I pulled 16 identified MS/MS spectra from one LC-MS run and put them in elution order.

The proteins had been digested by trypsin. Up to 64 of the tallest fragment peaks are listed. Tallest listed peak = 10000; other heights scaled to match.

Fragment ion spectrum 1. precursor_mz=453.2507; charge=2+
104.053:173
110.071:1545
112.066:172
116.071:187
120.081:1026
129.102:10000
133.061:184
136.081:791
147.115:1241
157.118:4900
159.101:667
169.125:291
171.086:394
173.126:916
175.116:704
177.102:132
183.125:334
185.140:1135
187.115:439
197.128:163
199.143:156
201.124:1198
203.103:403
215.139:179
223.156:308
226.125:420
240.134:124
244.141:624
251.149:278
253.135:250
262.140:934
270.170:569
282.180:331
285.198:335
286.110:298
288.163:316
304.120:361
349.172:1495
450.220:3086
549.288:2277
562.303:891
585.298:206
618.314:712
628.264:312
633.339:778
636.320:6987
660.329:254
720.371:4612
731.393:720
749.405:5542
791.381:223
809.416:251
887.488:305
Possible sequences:
1. GVLSVTSDK [99%]
Modifications: none; Order taken from the database: G1-V2
Fragment ions: a2 129.102, y1 147.115, int LS 201.124, y2 262.140, y3 349.172, y4 450.220, y5 549.288, y6-H2O 618.314, y6 636.320, y7-H2O 731.393, y7 749.405

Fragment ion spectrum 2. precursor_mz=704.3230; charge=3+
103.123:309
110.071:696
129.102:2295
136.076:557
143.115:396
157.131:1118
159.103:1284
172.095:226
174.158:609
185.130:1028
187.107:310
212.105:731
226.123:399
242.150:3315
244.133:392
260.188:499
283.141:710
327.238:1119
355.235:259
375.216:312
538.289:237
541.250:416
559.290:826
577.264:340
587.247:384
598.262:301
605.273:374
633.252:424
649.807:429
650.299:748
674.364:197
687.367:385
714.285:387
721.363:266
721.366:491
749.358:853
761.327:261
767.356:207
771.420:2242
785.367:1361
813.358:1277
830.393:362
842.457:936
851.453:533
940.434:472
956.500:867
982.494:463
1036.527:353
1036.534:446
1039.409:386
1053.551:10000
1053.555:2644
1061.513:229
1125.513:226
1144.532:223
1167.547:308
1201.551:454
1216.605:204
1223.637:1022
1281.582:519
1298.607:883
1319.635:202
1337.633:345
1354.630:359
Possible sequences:
1. HGM(ox)KDEVPGWQEYYDKL [90%]
Modifications: oxidation on M3; Order taken from the database: H1-E6, E12-Y13, Y14-L17
Fragment ions: H immonium 110.071, Y immonium 136.076, y4 538.289, b10++ 577.264, y10++ 649.807, b6 714.285, b7-CH4SO 749.358, a7 785.367, b7 813.358, y6 830.393, y7-H2O 940.434, y8 1144.532, y9 1201.551, b11 1281.582, y10 1298.607

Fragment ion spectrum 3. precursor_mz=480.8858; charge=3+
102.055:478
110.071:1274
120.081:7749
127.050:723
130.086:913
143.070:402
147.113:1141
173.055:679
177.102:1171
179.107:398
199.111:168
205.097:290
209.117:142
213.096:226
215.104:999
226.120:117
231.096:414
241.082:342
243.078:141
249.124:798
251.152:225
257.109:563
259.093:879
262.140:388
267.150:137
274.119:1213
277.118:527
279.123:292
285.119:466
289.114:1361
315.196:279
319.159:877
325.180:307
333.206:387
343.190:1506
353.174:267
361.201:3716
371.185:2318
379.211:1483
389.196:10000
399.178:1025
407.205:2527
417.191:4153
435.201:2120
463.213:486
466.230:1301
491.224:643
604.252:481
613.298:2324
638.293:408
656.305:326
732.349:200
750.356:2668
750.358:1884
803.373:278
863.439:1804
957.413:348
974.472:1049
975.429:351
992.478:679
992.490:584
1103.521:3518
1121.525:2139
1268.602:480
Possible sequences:
1. DGFEEIHFFGDK [99%]
Modifications: none; Order taken from the database: D1-G2
Fragment ions: E immonium 102.055, H immonium 110.071, F immonium 120.081, y1-NH3 130.086, y1 147.113, b2 173.055, y2 262.140, y3 319.159, y4 466.230, y5 613.298, y6-H2O 732.349, y6 750.356, y7 863.439, b8-H2O 957.413, y8-H2O 974.472, y8 992.478, y9-H2O 1103.521, y9 1121.525, y10 1268.602

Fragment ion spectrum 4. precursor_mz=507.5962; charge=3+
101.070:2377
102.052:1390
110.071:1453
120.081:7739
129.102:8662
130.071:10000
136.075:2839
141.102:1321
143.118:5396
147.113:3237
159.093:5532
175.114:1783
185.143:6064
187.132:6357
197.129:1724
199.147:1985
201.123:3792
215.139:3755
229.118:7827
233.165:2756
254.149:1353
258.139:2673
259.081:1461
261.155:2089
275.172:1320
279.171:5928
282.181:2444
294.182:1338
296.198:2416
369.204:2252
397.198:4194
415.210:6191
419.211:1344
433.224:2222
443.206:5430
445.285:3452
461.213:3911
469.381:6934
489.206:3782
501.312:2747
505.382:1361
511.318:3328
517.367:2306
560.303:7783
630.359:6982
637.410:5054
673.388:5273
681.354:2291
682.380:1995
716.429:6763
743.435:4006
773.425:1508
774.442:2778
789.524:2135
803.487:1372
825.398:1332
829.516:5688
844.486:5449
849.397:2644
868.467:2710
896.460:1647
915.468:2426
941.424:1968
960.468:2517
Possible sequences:
1. IFNADWTIDGLQK [99%]
Modifications: none; Order taken from the database: I1-F2, N3-W6, G10-L11
Fragment ions: Q immonium 101.070, F immonium 120.081, y1-H2O 129.102, y1 147.113, W immonium 159.093, a2 233.165, b2 261.155, y2 275.172, y4 445.285, y5 560.303, y6 673.388, y7 774.442

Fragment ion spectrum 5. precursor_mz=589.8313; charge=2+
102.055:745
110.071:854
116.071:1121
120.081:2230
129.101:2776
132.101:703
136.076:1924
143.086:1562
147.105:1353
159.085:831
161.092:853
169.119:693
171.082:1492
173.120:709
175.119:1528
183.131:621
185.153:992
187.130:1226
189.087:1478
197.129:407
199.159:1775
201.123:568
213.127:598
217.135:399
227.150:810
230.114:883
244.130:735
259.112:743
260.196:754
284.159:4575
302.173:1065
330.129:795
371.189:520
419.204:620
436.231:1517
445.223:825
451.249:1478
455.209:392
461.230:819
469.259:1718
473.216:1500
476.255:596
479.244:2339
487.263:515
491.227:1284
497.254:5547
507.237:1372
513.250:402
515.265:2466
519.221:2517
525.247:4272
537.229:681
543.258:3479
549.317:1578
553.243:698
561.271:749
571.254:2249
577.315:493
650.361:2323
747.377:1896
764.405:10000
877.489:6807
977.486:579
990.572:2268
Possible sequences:
1. STLINTLFNR [99%]
Modifications: none; Order taken from the database: S1-T2, F8-N9
Fragment ions: F immonium 120.081, a2 161.092, y1 175.119, b2 189.087, b3-H2O 284.159, b3 302.173, y3-NH3 419.204, y3 436.231, y4 549.317, y5 650.361, y6-NH3 747.377, y6 764.405, y7 877.489, y8 990.572

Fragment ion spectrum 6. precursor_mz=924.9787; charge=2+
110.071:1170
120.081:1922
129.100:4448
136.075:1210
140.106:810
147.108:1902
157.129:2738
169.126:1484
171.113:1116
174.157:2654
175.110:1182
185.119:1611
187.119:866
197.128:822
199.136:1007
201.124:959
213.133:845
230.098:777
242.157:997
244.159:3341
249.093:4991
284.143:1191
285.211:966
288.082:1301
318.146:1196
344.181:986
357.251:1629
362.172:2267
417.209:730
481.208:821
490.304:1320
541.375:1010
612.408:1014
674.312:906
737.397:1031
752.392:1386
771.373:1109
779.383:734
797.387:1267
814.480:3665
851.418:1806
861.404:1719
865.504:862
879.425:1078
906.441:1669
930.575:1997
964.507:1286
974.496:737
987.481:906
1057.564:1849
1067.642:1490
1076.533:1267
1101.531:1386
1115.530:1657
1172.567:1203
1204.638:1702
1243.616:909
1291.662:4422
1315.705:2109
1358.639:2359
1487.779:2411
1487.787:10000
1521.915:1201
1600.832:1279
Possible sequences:
1. M(ox)TLPVSFNEPTSLLQR [90%]
Modifications: oxidation on M1; Order taken from the database: M1-T2, P4-V5, P10-R16
Fragment ions: F immonium 120.081, b2 249.093, b3 362.172, int PVSFNE 674.312, y7 814.480, b8 906.441, y9 1057.564, y10 1204.638, y11 1291.662, y13 1487.787

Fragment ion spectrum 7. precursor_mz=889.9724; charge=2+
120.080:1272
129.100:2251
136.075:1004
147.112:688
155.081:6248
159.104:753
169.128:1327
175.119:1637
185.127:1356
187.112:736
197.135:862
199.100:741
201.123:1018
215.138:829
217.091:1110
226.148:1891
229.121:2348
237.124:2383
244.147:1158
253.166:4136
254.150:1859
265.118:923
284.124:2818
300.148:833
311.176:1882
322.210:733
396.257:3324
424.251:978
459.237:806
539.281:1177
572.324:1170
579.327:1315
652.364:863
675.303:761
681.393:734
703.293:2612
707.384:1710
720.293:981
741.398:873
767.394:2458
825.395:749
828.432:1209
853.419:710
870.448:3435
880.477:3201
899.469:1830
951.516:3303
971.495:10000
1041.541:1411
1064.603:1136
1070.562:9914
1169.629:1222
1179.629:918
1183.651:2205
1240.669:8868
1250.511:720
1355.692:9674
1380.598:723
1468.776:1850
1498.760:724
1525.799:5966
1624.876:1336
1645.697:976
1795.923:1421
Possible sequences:
1. GPVGLDGLVTYQYQLR [99%]
Modifications: none; Order taken from the database: G1-P2, Y13-L15
Fragment ions: Y immonium 136.075, b2 155.081, y1 175.119, int VT 201.123, int LD 229.121, int TY-CO 237.124, b3 254.150, int TY 265.118, b4 311.176, a5 396.257, b5 424.251, b6 539.281, y4 579.327, y5 707.384, y6-NH3 853.419, y6 870.448, y7 971.495, y8 1070.562, y9 1183.651, y10 1240.669, y11 1355.692, y12 1468.776, y13 1525.799, y14 1624.876

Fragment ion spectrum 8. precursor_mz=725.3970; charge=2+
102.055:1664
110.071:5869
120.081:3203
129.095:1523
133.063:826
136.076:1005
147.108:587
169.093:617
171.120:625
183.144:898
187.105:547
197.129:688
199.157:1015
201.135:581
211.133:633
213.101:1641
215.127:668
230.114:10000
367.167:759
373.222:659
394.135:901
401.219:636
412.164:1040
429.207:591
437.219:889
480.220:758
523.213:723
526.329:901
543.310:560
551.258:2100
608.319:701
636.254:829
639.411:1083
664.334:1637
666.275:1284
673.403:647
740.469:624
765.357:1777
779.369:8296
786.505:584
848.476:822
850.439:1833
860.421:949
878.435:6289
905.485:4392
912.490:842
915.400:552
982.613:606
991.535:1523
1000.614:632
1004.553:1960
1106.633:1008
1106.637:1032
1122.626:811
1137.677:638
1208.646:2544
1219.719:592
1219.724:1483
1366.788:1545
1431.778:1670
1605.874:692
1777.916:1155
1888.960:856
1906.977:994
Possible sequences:
1. QLGFVGSFAGLPTR [90%]
Modifications: none; Order taken from the database: Q1-L2, G3-F4, S7-L11, P12-R14
Fragment ions: F immonium 120.081, y3 373.222, y8 848.476, y9 905.485, y10 1004.553, y12 1208.646

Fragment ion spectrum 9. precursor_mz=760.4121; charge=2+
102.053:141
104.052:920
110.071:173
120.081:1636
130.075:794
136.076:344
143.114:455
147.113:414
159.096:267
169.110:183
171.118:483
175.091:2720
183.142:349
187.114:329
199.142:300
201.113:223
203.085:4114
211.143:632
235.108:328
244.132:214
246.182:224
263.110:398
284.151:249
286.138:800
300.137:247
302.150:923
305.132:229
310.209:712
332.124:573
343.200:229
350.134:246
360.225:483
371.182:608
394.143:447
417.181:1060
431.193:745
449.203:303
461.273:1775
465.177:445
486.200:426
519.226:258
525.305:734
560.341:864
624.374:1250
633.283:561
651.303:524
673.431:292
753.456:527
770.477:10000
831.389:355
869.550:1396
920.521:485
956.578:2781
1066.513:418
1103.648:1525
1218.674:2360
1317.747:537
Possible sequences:
1. MAVDFSVPLVTNVK [99%]
Modifications: none; Order taken from the database: M1-A2
Fragment ions: M immonium 104.052, F immonium 120.081, y1 147.113, a2 175.091, b2 203.085, int PL 211.143, int FS 235.108, y2 246.182, int AVD 286.138, b3 302.150, int DFS-H2O 332.124, y3-NH3 343.200, int DFS 350.134, y3 360.225, b4 417.181, int VDFS 449.203, y4 461.273, int PLVTN 525.305, y5 560.341, int PLVTNV 624.374, y6 673.431, y7-NH3 753.456, y7 770.477, y8 869.550, y9 956.578, y10 1103.648, y11 1218.674, y12 1317.747

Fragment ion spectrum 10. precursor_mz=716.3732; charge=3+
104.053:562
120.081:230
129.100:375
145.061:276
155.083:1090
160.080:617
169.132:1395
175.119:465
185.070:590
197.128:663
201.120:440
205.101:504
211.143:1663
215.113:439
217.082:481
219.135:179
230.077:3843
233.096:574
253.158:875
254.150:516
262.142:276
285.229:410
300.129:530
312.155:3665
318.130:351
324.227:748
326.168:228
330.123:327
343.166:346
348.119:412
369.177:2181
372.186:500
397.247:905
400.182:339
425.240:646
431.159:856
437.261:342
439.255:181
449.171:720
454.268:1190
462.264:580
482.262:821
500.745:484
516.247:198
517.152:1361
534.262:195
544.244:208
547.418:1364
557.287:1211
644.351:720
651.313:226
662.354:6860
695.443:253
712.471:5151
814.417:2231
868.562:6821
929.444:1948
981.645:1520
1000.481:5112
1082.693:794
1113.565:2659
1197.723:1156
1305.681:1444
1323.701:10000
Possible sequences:
1. DGGLGPVDIPLIADTNHSLSR [99%]
Modifications: none; Order taken from the database: D1-G3, L4-G5, P6-I9, P10-L11, T15-H17, S18-S20
Fragment ions: a2 145.061, int GP 155.083, int PV-CO 169.132, y1 175.119, int PV 197.128, int IP 211.143, int DT 217.082, b3 230.077, int GPV 254.150, int PVD 312.155, int IPL 324.227, int GPVD 369.177, a5 372.186, b5 400.182, int PVDI 425.240, int DIPL 439.255, y4 462.264, y9++ 500.745, y10++ 557.287, y12++ 662.354, y7 814.417, y8 929.444, y9 1000.481, y10 1113.565, y12-H2O 1305.681, y12 1323.701
Further peaks fit a co-eluting peptide: MTDTIGVPILLTR, charge 2, m/z 715.41; its peaks: b2 233.096, b4 449.171, y6 712.471, y8 868.562, y9 981.645, y10 1082.693, y11 1197.723

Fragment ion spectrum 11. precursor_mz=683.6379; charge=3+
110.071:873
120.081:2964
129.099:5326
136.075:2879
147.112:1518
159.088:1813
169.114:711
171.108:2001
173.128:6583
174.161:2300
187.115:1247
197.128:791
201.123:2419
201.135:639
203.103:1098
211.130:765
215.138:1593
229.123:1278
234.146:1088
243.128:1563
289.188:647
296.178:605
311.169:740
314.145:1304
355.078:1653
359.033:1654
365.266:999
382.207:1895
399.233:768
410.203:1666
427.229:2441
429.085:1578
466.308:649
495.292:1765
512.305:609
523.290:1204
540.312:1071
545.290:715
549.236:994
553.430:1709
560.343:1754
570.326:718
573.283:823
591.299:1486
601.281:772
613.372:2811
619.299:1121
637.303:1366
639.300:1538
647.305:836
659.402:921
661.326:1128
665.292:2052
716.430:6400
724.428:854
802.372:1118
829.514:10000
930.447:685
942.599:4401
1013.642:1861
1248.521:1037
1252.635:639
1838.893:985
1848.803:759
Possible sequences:
1. SLEDLDKEMADYFEESK [90%]
Modifications: none; Order taken from the database: S1-L2, E3-K7, M9-D11, F13-E15
Fragment ions: F immonium 120.081, Y immonium 136.075, y1 147.112, a2 173.128, b2 201.123, y2 234.146, y5 639.300, y6 802.372, b8 930.447, y10 1248.521, y15 1848.803

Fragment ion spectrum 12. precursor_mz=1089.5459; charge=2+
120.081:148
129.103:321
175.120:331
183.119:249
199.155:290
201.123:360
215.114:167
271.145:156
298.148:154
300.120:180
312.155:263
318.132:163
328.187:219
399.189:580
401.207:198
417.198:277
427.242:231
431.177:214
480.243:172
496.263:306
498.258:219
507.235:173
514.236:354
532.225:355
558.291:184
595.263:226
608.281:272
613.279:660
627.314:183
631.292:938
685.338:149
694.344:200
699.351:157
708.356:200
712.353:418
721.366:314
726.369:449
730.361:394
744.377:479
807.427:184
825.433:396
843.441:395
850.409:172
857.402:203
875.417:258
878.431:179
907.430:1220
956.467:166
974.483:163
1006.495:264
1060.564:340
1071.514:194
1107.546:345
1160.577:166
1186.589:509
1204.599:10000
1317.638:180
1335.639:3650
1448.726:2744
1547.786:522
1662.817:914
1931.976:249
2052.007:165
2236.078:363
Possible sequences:
1. VTESVDVLMPTVGEITGGSMR [99%]
Modifications: none; Order taken from the database: V1-T2, E3-S4, G17-M20
Fragment ions: y1 175.120, b2 201.123, int TES-H2O 300.120, b3-H2O 312.155, int TES 318.132, int DVL 328.187, b4-H2O 399.189, b4 417.198, int ESVD 431.177, b5-H2O 498.258, y5 507.235, y6 608.281, b6-H2O 613.279, b6 631.292, b7-H2O 712.353, y7 721.366, b7 730.361, b8-H2O 825.433, b8 843.441, y8 850.409, y9 907.430, b9-H2O 956.467, b9 974.483, y10 1006.495, y11 1107.546, y12-H2O 1186.589, y12 1204.599, y13-H2O 1317.638, y13 1335.639, y14 1448.726, y15 1547.786, y16 1662.817

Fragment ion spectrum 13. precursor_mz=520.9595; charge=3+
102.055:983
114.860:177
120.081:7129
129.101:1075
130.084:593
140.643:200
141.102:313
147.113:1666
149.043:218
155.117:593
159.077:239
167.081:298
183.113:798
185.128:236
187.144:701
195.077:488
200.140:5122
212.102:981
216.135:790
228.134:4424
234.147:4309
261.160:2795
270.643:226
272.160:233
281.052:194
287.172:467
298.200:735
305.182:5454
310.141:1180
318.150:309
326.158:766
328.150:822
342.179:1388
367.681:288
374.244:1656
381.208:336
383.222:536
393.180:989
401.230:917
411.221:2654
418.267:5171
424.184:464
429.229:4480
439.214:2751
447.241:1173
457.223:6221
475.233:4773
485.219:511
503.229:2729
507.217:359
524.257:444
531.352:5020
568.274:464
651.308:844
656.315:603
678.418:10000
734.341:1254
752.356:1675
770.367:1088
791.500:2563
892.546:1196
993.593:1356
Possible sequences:
1. NLNPETTLFLIASK [99%]
Modifications: none; Order taken from the database: N1-L2, P4-E5
Fragment ions: E immonium 102.055, F immonium 120.081, y1-H2O 129.101, y1-NH3 130.084, y1 147.113, int AS 159.077, int IA 185.128, a2 200.140, int NP 212.102, y2-H2O 216.135, b2 228.134, y2 234.147, int LF 261.160, int IAS 272.160, y3-H2O 287.172, y3 305.182, int PET-H2O 310.141, int PET 328.150, b3 342.179, int LFL 374.244, y4 418.267, y5 531.352, b5 568.274, b6-H2O 651.308, y6 678.418, b7-H2O 752.356, b7 770.367, y7 791.500, y8 892.546, y9 993.593

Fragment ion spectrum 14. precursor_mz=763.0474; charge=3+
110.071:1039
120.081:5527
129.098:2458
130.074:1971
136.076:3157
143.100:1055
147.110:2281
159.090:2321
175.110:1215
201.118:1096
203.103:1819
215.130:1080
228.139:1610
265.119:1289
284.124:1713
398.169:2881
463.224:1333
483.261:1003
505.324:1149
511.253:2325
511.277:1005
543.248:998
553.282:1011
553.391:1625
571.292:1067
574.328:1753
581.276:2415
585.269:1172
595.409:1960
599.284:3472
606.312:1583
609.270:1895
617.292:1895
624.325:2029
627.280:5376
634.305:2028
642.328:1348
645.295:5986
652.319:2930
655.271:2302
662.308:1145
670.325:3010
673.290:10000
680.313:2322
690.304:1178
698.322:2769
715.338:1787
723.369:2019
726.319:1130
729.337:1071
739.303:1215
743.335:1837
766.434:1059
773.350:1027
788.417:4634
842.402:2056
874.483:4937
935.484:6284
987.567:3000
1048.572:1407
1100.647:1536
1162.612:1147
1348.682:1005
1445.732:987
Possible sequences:
1. AAIEDGWVPGENLFDVQEAVK [90%]
Modifications: none; Order taken from the database: A1-W7, G10-E11, D15-V16, Q17-V20
Fragment ions: F immonium 120.081, y1 147.110, W immonium 159.090, int PGE 284.124, int PGEN 398.169, int PGENL 511.253, y5 574.328, a7 715.338, y13++ 723.369, b7 743.335, y7 788.417, b8 842.402, y8 935.484, y9 1048.572, y10 1162.612, y12 1348.682, y13 1445.732

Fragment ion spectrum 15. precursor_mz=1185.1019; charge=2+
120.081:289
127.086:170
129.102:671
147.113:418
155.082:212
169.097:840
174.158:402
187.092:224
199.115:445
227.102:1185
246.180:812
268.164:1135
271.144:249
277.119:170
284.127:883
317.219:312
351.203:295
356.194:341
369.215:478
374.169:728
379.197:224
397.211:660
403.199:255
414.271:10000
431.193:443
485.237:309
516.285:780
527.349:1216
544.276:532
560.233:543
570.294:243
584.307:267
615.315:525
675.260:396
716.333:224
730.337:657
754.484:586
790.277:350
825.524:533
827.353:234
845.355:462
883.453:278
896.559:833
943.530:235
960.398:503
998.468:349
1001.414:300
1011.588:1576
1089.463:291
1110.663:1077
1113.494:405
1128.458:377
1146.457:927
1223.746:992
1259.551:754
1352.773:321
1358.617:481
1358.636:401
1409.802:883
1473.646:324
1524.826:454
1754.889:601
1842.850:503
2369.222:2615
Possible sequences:
1. LGPEFADDDGELVDAANLIPAVK [99%]
Modifications: none; Order taken from the database: L1-P3, N17-L18
Fragment ions: F immonium 120.081, int GP-CO 127.086, y1-H2O 129.102, y1 147.113, int GP 155.082, int PA 169.097, int PE 227.102, y2 246.180, b3 268.164, int EF 277.119, int GPE 284.127, y3 317.219, a4 369.215, int PEF 374.169, b4-H2O 379.197, b4 397.211, y4 414.271, int GPEF 431.193, a5 516.285, y5 527.349, b5 544.276, int PEFAD 560.233, b6 615.315, int PEFADD 675.260, b7 730.337, y7 754.484, y8 825.524, b8-H2O 827.353, b8 845.355, y9 896.559, b9 960.398, y10 1011.588, y11 1110.663, b11-H2O 1128.458, b11 1146.457, y12 1223.746, b12 1259.551, y13 1352.773, b13 1358.617, y14 1409.802, b14 1473.646, y15 1524.826, y17 1754.889, b18 1842.850

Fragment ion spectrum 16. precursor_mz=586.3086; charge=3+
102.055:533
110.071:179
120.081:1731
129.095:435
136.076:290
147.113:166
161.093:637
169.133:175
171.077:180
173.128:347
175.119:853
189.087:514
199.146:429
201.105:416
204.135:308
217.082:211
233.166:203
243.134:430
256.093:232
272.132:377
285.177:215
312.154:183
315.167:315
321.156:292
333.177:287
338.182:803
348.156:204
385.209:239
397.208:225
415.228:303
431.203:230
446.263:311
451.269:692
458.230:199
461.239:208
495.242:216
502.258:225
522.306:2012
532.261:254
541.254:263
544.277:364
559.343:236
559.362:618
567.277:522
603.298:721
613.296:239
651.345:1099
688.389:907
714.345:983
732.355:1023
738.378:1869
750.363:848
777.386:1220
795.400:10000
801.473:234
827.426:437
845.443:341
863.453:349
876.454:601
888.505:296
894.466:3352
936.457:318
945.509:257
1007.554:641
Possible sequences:
1. TSTIEAFLVGSEALYR [99%]
Modifications: none; Order taken from the database: T1-S2, T3-E5
Fragment ions: E immonium 102.055, F immonium 120.081, Y immonium 136.076, a2 161.093, b2-H2O 171.077, y1 175.119, b2 189.087, int SE 217.082, int IE 243.134, y2-NH3 321.156, y2 338.182, int EAF 348.156, b4-H2O 385.209, y3 451.269, int IEAF 461.239, y4 522.306, b5 532.261, b6 603.298, y5 651.345, b7-H2O 732.355, y6 738.378, b7 750.363, y7-H2O 777.386, y7 795.400, b8-H2O 845.443, b8 863.453, y8-H2O 876.454, y8 894.466, y9 1007.554